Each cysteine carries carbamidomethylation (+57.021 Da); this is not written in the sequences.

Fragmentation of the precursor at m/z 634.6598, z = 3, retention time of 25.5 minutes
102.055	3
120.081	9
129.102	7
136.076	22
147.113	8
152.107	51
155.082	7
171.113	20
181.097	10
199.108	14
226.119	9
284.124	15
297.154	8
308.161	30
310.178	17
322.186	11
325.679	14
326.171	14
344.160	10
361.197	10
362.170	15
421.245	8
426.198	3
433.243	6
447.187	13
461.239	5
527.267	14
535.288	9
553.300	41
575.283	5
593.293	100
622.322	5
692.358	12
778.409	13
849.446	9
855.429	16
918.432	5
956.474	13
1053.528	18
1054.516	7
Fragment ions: 147.113 = y1; 310.178 = y2; 593.293 = y5; 297.154 = y5++; 692.358 = y6; 855.429 = y7; 956.474 = y8; 1053.528 = y9; 527.267 = y9++; 326.171 = b2; 553.300 = b4; 325.679 = b5++; 361.197 = b6++; 778.409 = b7; 849.446 = b8; 129.102 = y1-H2O; 575.283 = y5-H2O; 308.161 = b2-H2O; 421.245 = b3-H2O; 535.288 = b4-H2O; 102.055 = a1; 155.082 = internal PG; 171.113 = internal PT-CO; 181.097 = internal PT-H2O; 199.108 = internal PT; 226.119 = internal PAG; 284.124 = internal PGE; 344.160 = internal PTY-H2O; 362.170 = internal PTY; 447.187 = internal PGEY; 461.239 = internal PTYV; 136.076 = imm. Y
Sequences that fit:
  EK[+68.0262]INPAGAPTYVPGEYK	very strong, 99%
Calculated monoisotopic mass: 1900.9571 Da
Error: +0.3 ppm
Explained intensity: 84%
Bond coverage: 12 of 16
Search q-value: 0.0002
Protein's organism: Escherichia coli
Precursor neutral mass: 1900.958 Da

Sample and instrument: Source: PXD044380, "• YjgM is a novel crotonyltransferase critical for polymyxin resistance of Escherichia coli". Source species: Escherichia coli. Digestion was done with trypsin. The mass spectrometer used was Q Exactive, with HCD as the fragmentation method.